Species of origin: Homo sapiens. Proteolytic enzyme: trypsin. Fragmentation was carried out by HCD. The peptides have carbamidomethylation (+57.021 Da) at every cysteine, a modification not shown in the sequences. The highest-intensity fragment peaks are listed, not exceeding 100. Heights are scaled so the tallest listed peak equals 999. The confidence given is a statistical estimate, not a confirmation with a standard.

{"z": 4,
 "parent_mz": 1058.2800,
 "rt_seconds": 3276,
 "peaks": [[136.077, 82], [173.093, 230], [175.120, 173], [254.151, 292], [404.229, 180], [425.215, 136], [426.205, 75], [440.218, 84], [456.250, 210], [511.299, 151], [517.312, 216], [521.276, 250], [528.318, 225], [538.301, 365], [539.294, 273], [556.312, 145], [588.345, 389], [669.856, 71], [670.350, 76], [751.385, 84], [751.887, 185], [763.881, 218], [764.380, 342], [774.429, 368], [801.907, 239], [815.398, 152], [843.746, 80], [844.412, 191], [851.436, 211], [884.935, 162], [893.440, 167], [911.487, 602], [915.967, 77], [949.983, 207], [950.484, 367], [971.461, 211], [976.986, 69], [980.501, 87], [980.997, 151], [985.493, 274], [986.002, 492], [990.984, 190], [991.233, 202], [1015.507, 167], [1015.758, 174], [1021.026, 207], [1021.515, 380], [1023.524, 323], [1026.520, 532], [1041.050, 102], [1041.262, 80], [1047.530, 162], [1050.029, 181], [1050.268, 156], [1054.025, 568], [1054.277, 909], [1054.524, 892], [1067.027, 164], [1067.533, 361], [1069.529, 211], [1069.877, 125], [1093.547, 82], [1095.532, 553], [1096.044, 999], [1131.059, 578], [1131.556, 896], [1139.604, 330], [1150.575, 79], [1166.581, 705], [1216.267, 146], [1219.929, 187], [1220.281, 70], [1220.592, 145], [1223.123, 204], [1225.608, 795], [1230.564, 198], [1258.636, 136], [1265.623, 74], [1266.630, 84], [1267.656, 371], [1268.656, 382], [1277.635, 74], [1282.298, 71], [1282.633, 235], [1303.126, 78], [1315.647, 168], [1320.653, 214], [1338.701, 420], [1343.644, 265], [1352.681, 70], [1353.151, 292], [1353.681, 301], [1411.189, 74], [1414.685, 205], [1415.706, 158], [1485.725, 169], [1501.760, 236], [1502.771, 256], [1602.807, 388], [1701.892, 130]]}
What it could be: {"ATVNGLPEKDRETDTSALAAGSSQEVTYAQLDHWALTQR": "secure"}
Mods: none; Formula: C180H285N53O65; Calculated monoisotopic mass: 4229.0625 Da; Explained intensity: 70%; Protein match: Leukocyte-associated immunoglobulin-like receptor 1 (LAIR1, Q6GTX8); Organism: Homo sapiens; Order not fixed by the main ion series: A1-T2, V3-N4, G5-L6, P7-D14, T15-S16, S23-Q24, T37-Q38
Fragment assignments: Imm-Y = 136.08, b2 = 173.09, y1 = 175.12, b3-H2O = 254.15, y3 = 404.23, b5-H2O = 425.22, b5-NH3 = 426.21, y7²⁺ = 456.25, y4 = 517.31, a6 = 528.32, b6-H2O = 538.30, b6-NH3 = 539.29, b6 = 556.31, y5 = 588.35, y11²⁺ = 669.86, y12²⁺ = 751.39, b14²⁺ = 763.88, b14²⁺+i = 764.38, y6 = 774.43, y13²⁺ = 801.91, b25³⁺ = 843.75, y14²⁺ = 851.44, b17-NH3²⁺ = 884.94, b17²⁺ = 893.44, y7 = 911.49, y15²⁺ = 915.97, b18²⁺ = 949.98, b18²⁺+i = 950.48, b19-NH3²⁺ = 976.99, b19²⁺ = 985.49, b19²⁺+i = 986.00, b20²⁺ = 1021.03, y17²⁺ = 1023.52, y8 = 1026.52, prec-NH3⁴⁺ = 1054.03, prec-NH3⁴⁺+i = 1054.28, prec-NH3⁴⁺+2i = 1054.52, y18²⁺ = 1067.03, y18²⁺+i = 1067.53, y19²⁺ = 1095.53, y20²⁺ = 1131.06, y20²⁺+i = 1131.56, y9 = 1139.60, y21²⁺ = 1166.58, y22²⁺ = 1223.12, y33³⁺ = 1225.61, y23²⁺ = 1258.64, y10 = 1267.66, y10+i = 1268.66, y35³⁺ = 1282.30, y35³⁺+i = 1282.63, y11 = 1338.70, y25²⁺ = 1352.68, y12 = 1501.76, y12+i = 1502.77, y13 = 1602.81, y14 = 1701.89